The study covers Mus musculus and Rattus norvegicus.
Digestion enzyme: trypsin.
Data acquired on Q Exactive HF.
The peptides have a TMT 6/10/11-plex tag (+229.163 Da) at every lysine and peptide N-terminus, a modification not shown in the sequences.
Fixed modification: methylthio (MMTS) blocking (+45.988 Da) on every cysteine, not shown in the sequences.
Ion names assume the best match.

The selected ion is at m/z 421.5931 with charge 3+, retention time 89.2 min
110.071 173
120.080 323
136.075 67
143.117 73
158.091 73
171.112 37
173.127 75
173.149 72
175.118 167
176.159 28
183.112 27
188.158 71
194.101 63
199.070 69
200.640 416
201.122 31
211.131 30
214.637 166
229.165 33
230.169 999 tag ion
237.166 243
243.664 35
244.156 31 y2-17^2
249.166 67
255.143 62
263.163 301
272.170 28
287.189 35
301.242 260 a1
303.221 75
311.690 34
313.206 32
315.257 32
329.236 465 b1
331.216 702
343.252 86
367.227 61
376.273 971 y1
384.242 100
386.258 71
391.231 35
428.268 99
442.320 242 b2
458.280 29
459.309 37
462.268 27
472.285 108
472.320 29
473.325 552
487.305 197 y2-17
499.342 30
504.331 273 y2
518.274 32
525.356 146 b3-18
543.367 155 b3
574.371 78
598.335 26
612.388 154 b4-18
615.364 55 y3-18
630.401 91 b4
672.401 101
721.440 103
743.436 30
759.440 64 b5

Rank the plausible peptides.
VLTSEQK, 99%

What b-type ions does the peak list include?
b1, b2, b3, b4 and b5.

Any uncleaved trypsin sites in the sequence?
Count: 0.